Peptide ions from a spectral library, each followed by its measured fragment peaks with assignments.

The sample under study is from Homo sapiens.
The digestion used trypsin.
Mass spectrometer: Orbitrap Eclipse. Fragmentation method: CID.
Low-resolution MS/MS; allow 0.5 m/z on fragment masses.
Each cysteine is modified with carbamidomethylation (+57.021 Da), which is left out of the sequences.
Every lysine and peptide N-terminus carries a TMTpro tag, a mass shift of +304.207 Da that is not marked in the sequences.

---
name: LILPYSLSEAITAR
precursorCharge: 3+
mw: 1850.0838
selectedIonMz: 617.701
ions:
- [246.25, 10, "y2"]
- [302.50, 7]
- [347.23, 35, "y3"]
- [348.16, 6]
- [359.19, 17]
- [371.32, 11]
- [407.43, 38]
- [419.21, 27]
- [423.29, 14]
- [438.36, 7]
- [447.31, 9]
- [451.45, 16]
- [452.85, 8]
- [460.38, 47, "y4"]
- [473.02, 9]
- [480.97, 21]
- [483.00, 9]
- [486.01, 9]
- [487.62, 95]
- [488.66, 22]
- [494.80, 22]
- [496.51, 10]
- [503.54, 16]
- [520.29, 10]
- [531.32, 57, "y5"]
- [537.29, 18]
- [539.26, 6]
- [541.80, 13]
- [543.84, 61, "b7-H2O²⁺"]
- [544.75, 11]
- [552.66, 21]
- [557.96, 6]
- [560.42, 19]
- [561.54, 44]
- [562.21, 6]
- [564.53, 12]
- [572.33, 7]
- [574.09, 6]
- [579.40, 19]
- [582.45, 18]
- [584.60, 9]
- [585.81, 15]
- [587.29, 17]
- [588.33, 13]
- [589.64, 7]
- [594.43, 12]
- [595.20, 20]
- [596.19, 41]
- [597.07, 64]
- [597.96, 10]
- [599.62, 22]
- [600.62, 10]
- [603.03, 40]
- [604.27, 71, "y11²⁺"]
- [604.89, 11]
- [605.53, 12]
- [608.82, 19]
- [632.59, 18]
- [638.29, 26]
- [639.06, 20]
- [643.43, 6, "y6-NH3"]
- [644.49, 66, "b3"]
- [651.84, 23]
- [660.52, 36, "y6"]
- [668.82, 17]
- [674.04, 54]
- [687.39, 6, "b10-H2O²⁺"]
- [689.55, 8]
- [696.59, 53, "b10²⁺"]
- [697.79, 10]
- [706.15, 11]
- [711.47, 6]
- [712.78, 6]
- [716.41, 14]
- [717.40, 18, "y13²⁺"]
- [718.21, 6]
- [746.46, 6]
- [747.44, 100, "y7"]
- [748.29, 16, "y7+i"]
- [750.08, 15]
- [753.09, 60, "b11²⁺"]
- [754.60, 8]
- [762.56, 27]
- [766.83, 17]
- [790.70, 12]
- [803.55, 29, "b12²⁺"]
- [812.31, 31]
- [813.14, 7]
- [821.57, 7]
- [828.34, 25]
- [830.06, 16]
- [837.45, 13]
- [845.52, 9]
- [850.31, 6]
- [851.10, 6]
- [875.75, 18]
- [876.42, 7]
- [904.36, 11]
- [973.63, 13, "b6-H2O"]
- [974.64, 7, "b6-H2O+i"]
Posterior probability: 99%

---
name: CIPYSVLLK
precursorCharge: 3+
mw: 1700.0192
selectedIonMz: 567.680
ions:
- [330.27, 2]
- [338.26, 3]
- [339.31, 2]
- [388.50, 4]
- [405.71, 3]
- [419.83, 10, "b4²⁺"]
- [429.26, 1]
- [432.40, 1]
- [450.44, 6]
- [451.39, 78, "y1"]
- [452.36, 7, "y1+i"]
- [453.51, 1]
- [454.34, 20, "b5-H2O²⁺"]
- [463.33, 6, "b5²⁺"]
- [465.03, 1]
- [489.75, 1]
- [496.97, 4]
- [498.91, 2]
- [502.61, 1]
- [503.89, 100, "b6-H2O²⁺"]
- [504.91, 2]
- [511.32, 6]
- [512.22, 1]
- [512.88, 17, "b6²⁺"]
- [518.61, 1]
- [519.56, 2]
- [532.28, 11]
- [546.40, 4, "y2-H2O"]
- [550.42, 2, "a2"]
- [551.42, 2]
- [552.41, 2]
- [553.67, 2]
- [555.87, 1]
- [558.87, 1]
- [578.36, 6, "b2"]
- [589.41, 1]
- [598.39, 1]
- [625.96, 67, "b8²⁺"]
- [659.48, 2]
- [667.34, 3]
- [677.51, 12, "y3"]
- [678.53, 1, "y3+i"]
- [685.33, 1]
- [838.45, 3, "b4"]
- [907.50, 10, "b5-H2O"]
- [908.52, 2, "b5-H2O+i"]
- [925.49, 3, "b5"]
- [1024.56, 7, "b6"]
- [1025.51, 1, "b6+i"]
- [1137.65, 1, "b7"]
Posterior probability: 99%

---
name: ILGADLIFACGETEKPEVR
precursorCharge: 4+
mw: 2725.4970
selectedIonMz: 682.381
ions:
- [274.23, 4, "y2"]
- [280.14, 5]
- [308.26, 16]
- [326.21, 3]
- [330.43, 2]
- [387.70, 4]
- [388.37, 11]
- [418.28, 4, "b1"]
- [419.47, 2]
- [444.39, 26, "b6²⁺ or y9-H2O³⁺"]
- [445.04, 2]
- [451.35, 3]
- [466.80, 20, "y5²⁺"]
- [467.46, 9]
- [472.62, 2]
- [500.49, 100, "y4"]
- [501.36, 45, "y4+i"]
- [502.30, 3]
- [505.26, 4]
- [520.33, 2]
- [527.88, 3]
- [529.42, 10]
- [531.49, 12, "b2"]
- [532.45, 4, "b2+i"]
- [538.41, 2]
- [562.39, 7]
- [565.29, 3]
- [570.38, 3]
- [574.59, 37, "b8²⁺"]
- [575.48, 4]
- [576.47, 23, "y12³⁺"]
- [577.84, 6]
- [582.04, 16, "y7²⁺"]
- [604.35, 12]
- [610.06, 38, "b9²⁺"]
- [611.00, 2]
- [614.39, 9, "y13³⁺"]
- [618.03, 3]
- [626.34, 6]
- [644.35, 3]
- [646.30, 4]
- [647.29, 4]
- [652.03, 5]
- [655.43, 2]
- [659.35, 3]
- [660.40, 2]
- [662.18, 2]
- [663.51, 7]
- [664.47, 5]
- [666.31, 5]
- [667.15, 2]
- [668.79, 4]
- [675.07, 13, "y9²⁺"]
- [690.10, 2]
- [698.37, 2]
- [719.02, 3]
- [737.45, 17]
- [743.44, 57]
- [744.42, 4]
- [746.18, 4]
- [754.85, 27, "y10²⁺"]
- [755.53, 35]
- [756.49, 3]
- [761.53, 6]
- [774.48, 24, "b5"]
- [775.56, 10, "b5+i"]
- [781.73, 2]
- [783.02, 5]
- [790.71, 50, "y11²⁺"]
- [791.53, 5]
- [810.92, 2]
- [824.74, 3]
- [833.76, 9, "b13²⁺"]
- [834.62, 3]
- [849.52, 5]
- [851.93, 6]
- [854.77, 9]
- [855.63, 3]
- [864.23, 95, "y12²⁺"]
- [865.10, 16]
- [887.63, 22, "b6"]
- [888.67, 15, "b6+i"]
- [889.65, 15]
- [898.44, 5]
- [906.65, 3]
- [920.87, 17, "y13²⁺"]
- [944.76, 2]
- [1000.74, 19, "b7"]
- [1001.78, 12, "b7+i"]
- [1002.64, 3]
- [1009.41, 2]
- [1039.64, 5]
- [1056.64, 2]
- [1057.69, 55]
- [1114.54, 7]
- [1115.22, 4]
- [1147.73, 6, "b8"]
- [1148.78, 2, "b8+i"]
- [1218.75, 4]
- [1219.85, 2]
Posterior probability: 99%

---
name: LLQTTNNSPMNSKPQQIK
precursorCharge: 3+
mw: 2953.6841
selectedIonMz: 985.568
ions:
- [305.32, 9]
- [390.38, 6, "a1"]
- [418.32, 20, "b1"]
- [419.40, 5, "b1+i"]
- [451.34, 29, "y1"]
- [452.39, 10, "y1+i"]
- [531.44, 9, "b2"]
- [532.36, 6]
- [564.40, 12, "y2"]
- [659.51, 18, "b3"]
- [660.55, 5, "b3+i"]
- [675.26, 12]
- [687.50, 4]
- [692.47, 18, "y3"]
- [693.42, 5, "y3+i"]
- [719.27, 14, "y7²⁺"]
- [748.58, 5]
- [760.53, 16, "b4"]
- [761.40, 7, "b4+i"]
- [776.22, 13, "y8²⁺"]
- [803.56, 6]
- [834.44, 7]
- [861.59, 7, "b5"]
- [862.46, 8]
- [874.51, 5]
- [883.88, 5]
- [890.41, 51, "y10²⁺"]
- [900.58, 6, "y5-NH3"]
- [916.47, 8]
- [917.60, 100, "y5"]
- [918.61, 50, "y5+i"]
- [919.63, 7]
- [933.96, 22, "y11²⁺"]
- [944.51, 4]
- [953.23, 7]
- [958.54, 10, "b6-NH3"]
- [964.78, 9]
- [968.34, 6]
- [969.73, 8]
- [996.83, 9]
- [997.64, 5]
- [1005.32, 7]
- [1010.90, 20]
- [1011.80, 7]
- [1020.02, 68, "b13²⁺"]
- [1020.70, 10]
- [1047.77, 6, "y13²⁺"]
- [1062.04, 6]
- [1085.08, 4]
- [1089.82, 14]
- [1098.39, 12, "y14²⁺"]
- [1132.37, 13, "b15²⁺"]
- [1133.69, 5]
- [1148.94, 26, "y15²⁺"]
- [1158.57, 8]
- [1159.62, 8]
- [1176.82, 24, "b8"]
- [1177.75, 17, "b8+i"]
- [1178.76, 5]
- [1187.52, 6]
- [1196.49, 15, "b16²⁺"]
- [1197.52, 11]
- [1204.61, 7]
- [1213.14, 14, "y16²⁺"]
- [1239.94, 4]
- [1244.58, 9]
- [1253.05, 34, "b17²⁺"]
- [1269.82, 13]
- [1317.78, 5]
- [1326.27, 4]
- [1349.92, 12, "y6"]
- [1350.88, 10, "y6+i"]
- [1355.10, 5]
- [1359.78, 5]
- [1363.76, 12]
- [1374.99, 5]
- [1379.70, 4]
- [1380.57, 6]
- [1389.55, 19]
- [1390.60, 6]
- [1391.65, 24]
- [1392.57, 5]
- [1398.31, 78]
- [1399.55, 58]
- [1400.54, 72]
- [1401.36, 35]
- [1402.18, 4]
- [1404.68, 10, "b10"]
- [1405.76, 7, "b10+i"]
- [1436.97, 6, "y7"]
- [1518.81, 8, "b11"]
- [1520.79, 5]
- [1589.09, 6]
- [1605.82, 8, "b12"]
- [1606.84, 10, "b12+i"]
- [1619.03, 5]
- [1620.88, 5]
- [1622.89, 6]
- [1705.98, 6]
- [1865.91, 7]
Posterior probability: 99%

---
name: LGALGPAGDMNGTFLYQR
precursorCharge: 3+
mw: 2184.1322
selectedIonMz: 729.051
ions:
- [303.18, 22, "y2"]
- [341.19, 12]
- [358.75, 11]
- [398.17, 16]
- [405.41, 7]
- [407.50, 30]
- [418.35, 18, "b1"]
- [442.91, 36, "y7²⁺ or b7²⁺"]
- [451.33, 48]
- [466.24, 81, "y3"]
- [467.27, 25, "y3+i"]
- [471.40, 13]
- [475.37, 10, "b2"]
- [518.79, 7]
- [522.43, 13]
- [529.02, 45, "b9²⁺"]
- [546.37, 41, "b3"]
- [547.36, 12, "b3+i"]
- [551.44, 12]
- [565.34, 9, "y9²⁺"]
- [579.36, 58, "y4"]
- [580.34, 28, "y4+i"]
- [582.39, 21]
- [594.56, 15, "b10²⁺"]
- [614.32, 12]
- [615.34, 12]
- [616.18, 8]
- [636.14, 7]
- [637.58, 7]
- [643.02, 47]
- [651.64, 33, "b11²⁺ or y11²⁺"]
- [658.65, 7]
- [659.49, 94, "b4"]
- [660.47, 32, "b4+i"]
- [661.44, 7]
- [664.95, 48]
- [671.47, 9]
- [680.09, 40, "b12²⁺"]
- [681.40, 10]
- [693.49, 9]
- [695.23, 8]
- [696.28, 8]
- [697.47, 10]
- [701.50, 8]
- [703.69, 8]
- [704.82, 11]
- [706.71, 7]
- [708.05, 58]
- [709.14, 21]
- [710.18, 9]
- [711.37, 31]
- [712.47, 19]
- [713.36, 8]
- [714.50, 9]
- [716.50, 88, "b5"]
- [717.51, 86]
- [718.45, 8]
- [738.32, 7]
- [755.71, 19]
- [764.42, 32]
- [781.20, 9]
- [783.39, 8]
- [786.55, 22]
- [795.34, 100]
- [802.85, 18]
- [804.30, 24]
- [812.07, 8]
- [827.38, 10, "y6"]
- [828.44, 12]
- [841.32, 10]
- [852.00, 29]
- [858.63, 25]
- [860.78, 57, "b15²⁺"]
- [861.58, 10]
- [867.49, 7, "y7-NH3"]
- [868.61, 8]
- [884.53, 63, "y7"]
- [885.56, 55]
- [933.62, 11]
- [941.64, 15, "b8"]
- [942.54, 35]
- [972.55, 7]
- [980.57, 10, "y8-H2O"]
- [981.55, 13, "y8-NH3"]
- [982.72, 12]
- [998.61, 31, "y8"]
- [999.53, 30]
- [1000.67, 7]
- [1006.70, 7]
- [1015.10, 15]
- [1016.17, 7]
- [1056.64, 22, "b9"]
- [1057.66, 15, "b9+i"]
- [1112.49, 7, "y9-NH3"]
- [1130.66, 17]
- [1187.65, 8, "b10"]
- [1284.79, 8]
- [1285.77, 8]
- [1301.74, 8, "b11"]
- [1302.64, 25]
Posterior probability: 99%

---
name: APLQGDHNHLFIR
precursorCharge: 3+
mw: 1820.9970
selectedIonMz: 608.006
ions:
- [295.71, 7]
- [305.76, 8]
- [351.99, 8]
- [367.95, 11]
- [374.27, 7]
- [376.25, 24, "b1"]
- [400.12, 10, "y6²⁺"]
- [413.21, 7, "y10³⁺"]
- [418.26, 6, "y3-NH3"]
- [435.27, 17, "y3"]
- [436.21, 16]
- [438.77, 13]
- [447.18, 8]
- [451.47, 12]
- [460.11, 13]
- [468.71, 35, "y7²⁺"]
- [469.31, 39]
- [477.51, 14]
- [492.94, 13]
- [496.43, 11]
- [500.07, 14]
- [503.83, 8]
- [506.90, 13]
- [509.23, 11]
- [511.79, 15]
- [512.70, 17, "b7²⁺ or b11³⁺"]
- [514.52, 7]
- [516.06, 9]
- [519.33, 7]
- [524.10, 17]
- [541.74, 13]
- [546.43, 6]
- [547.48, 18]
- [548.36, 22, "y4"]
- [549.33, 21]
- [550.42, 7]
- [555.54, 43]
- [557.28, 9]
- [558.45, 18, "a3"]
- [559.42, 8]
- [569.60, 22, "b8²⁺"]
- [570.94, 15]
- [572.78, 23]
- [573.99, 16]
- [576.38, 27]
- [577.19, 9]
- [578.96, 46]
- [579.97, 22]
- [581.86, 9]
- [585.75, 34]
- [586.40, 29, "b3"]
- [587.79, 100]
- [590.27, 33]
- [591.15, 10]
- [592.47, 14]
- [593.66, 93]
- [596.36, 58]
- [599.43, 15]
- [602.30, 19, "parent-H2O³⁺"]
- [615.47, 15]
- [617.26, 10]
- [624.34, 9]
- [638.07, 55, "b9²⁺"]
- [685.48, 17, "y5"]
- [686.35, 21]
- [693.32, 7]
- [694.55, 29, "b10²⁺"]
- [695.25, 8]
- [699.65, 6]
- [704.33, 7]
- [714.51, 11, "b4"]
- [715.40, 27]
- [716.49, 15]
- [722.64, 7]
- [724.50, 18]
- [726.39, 8]
- [754.19, 7]
- [759.87, 15]
- [767.96, 7, "b11²⁺"]
- [768.58, 20]
- [770.08, 15]
- [772.11, 11]
- [776.38, 13]
- [777.45, 8]
- [785.68, 7]
- [796.35, 14]
- [799.37, 7, "y6"]
- [800.53, 26]
- [822.43, 7]
- [823.30, 19]
- [824.55, 27, "b12²⁺"]
- [831.86, 43]
- [833.14, 20]
- [834.05, 30]
- [886.57, 44, "b6"]
- [887.61, 20, "b6+i"]
- [888.50, 7]
- [937.49, 16]
- [1109.62, 13]
- [1494.83, 6]
Posterior probability: 99%